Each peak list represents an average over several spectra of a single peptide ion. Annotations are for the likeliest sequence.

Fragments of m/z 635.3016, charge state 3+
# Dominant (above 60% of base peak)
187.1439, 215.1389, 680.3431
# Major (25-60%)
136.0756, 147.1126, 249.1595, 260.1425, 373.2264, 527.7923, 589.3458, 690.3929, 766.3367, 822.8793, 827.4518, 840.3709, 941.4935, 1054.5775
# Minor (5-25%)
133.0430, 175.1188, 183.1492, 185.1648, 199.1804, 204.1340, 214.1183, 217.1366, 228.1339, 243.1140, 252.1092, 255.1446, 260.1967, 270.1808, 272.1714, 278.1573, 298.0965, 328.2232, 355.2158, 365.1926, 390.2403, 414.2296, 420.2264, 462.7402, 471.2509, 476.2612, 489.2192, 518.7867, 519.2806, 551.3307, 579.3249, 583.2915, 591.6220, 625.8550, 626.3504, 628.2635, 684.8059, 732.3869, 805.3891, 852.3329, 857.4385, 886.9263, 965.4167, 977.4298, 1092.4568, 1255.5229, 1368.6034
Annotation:
- 147.1126: y1 +K
- 260.1967: y2 +L
- 420.2264: y3 +C(+57.02)
- 583.2915: y4 +Y
- 680.3431: y5 +P
- 840.3709: y6 +C(+57.02)
- 977.4298: y7 +H
- 489.2192: y7 2+
- 1092.4568: y8 +D
- 1255.5229: y9 +Y
- 628.2635: y9 2+
- 1368.6034: y10 +I
- 684.8059: y10 2+
- 766.3367: y11 2+ +Y
- 886.9263: y13 2+ +KL
- 591.6220: y13 3+
- 260.1425: b2 +MK
- 373.2264: b3 +L
- 243.1140: b2-NH3
- 355.2158: b3-H2O
- 390.2403: internal LYI
- 133.0430: C(cam) immonium
- 136.0756: Y immonium
Match: MKLYIYDHC(+57.02)PYC(+57.02)LK
Confidence in the match: 99%
Calculated mass: 1902.8831 Da
Bond coverage: 13 of 13
Stretches of unproven order: none

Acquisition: The sample material stems from Escherichia coli. MS2 fragmentation method: HCD.